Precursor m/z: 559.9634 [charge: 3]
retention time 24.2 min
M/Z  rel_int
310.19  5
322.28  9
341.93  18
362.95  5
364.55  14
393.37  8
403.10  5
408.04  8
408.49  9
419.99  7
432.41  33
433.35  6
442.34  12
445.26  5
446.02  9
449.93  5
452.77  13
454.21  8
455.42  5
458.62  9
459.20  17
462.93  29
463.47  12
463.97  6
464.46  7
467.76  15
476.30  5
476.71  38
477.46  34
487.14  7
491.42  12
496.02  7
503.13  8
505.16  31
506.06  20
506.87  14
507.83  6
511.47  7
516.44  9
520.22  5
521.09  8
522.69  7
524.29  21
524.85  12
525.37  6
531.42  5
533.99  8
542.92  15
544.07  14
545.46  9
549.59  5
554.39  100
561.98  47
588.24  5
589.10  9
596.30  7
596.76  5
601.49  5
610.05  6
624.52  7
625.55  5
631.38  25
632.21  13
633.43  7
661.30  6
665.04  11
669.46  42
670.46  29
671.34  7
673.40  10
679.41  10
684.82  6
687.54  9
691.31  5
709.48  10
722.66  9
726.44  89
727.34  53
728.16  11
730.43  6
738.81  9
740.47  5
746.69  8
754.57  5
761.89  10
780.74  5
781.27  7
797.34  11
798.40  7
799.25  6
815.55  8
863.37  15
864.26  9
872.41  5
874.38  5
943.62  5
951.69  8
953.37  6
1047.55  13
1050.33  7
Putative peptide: RMNTKPSHGPIHFR
P(correct): 0.99
Precursor mass error: +0.1 ppm | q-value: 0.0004 | Neutral mass: 1676.868 Da | Residues whose order the peaks leave open: M2-K5, P6-S7, P10-I11, F13-R14
Fragment assignments:
mz,ion
322.28,y2
459.20,y3
669.46,y5
726.44,y6
432.41,y7 2+
1047.55,y9
524.29,y9 2+
761.89,y13 2+
631.38,b5
815.55,b7
408.49,b7 2+
476.71,b8 2+
505.16,b9 2+
632.21,b5 M+1
727.34,y6 M+1

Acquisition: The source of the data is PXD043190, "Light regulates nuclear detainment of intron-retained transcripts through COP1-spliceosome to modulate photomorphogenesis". The sample was prepared from Arabidopsis thaliana. Experimental condition: genotype: DCS5 overexpression (YFP tag); treatment: immunoprecipitation bait DCS5 (YFP tag). Peptides were produced with trypsin as the protease. Acquired on Orbitrap Fusion with HCD. Fragment m/z values are accurate only to about 0.5.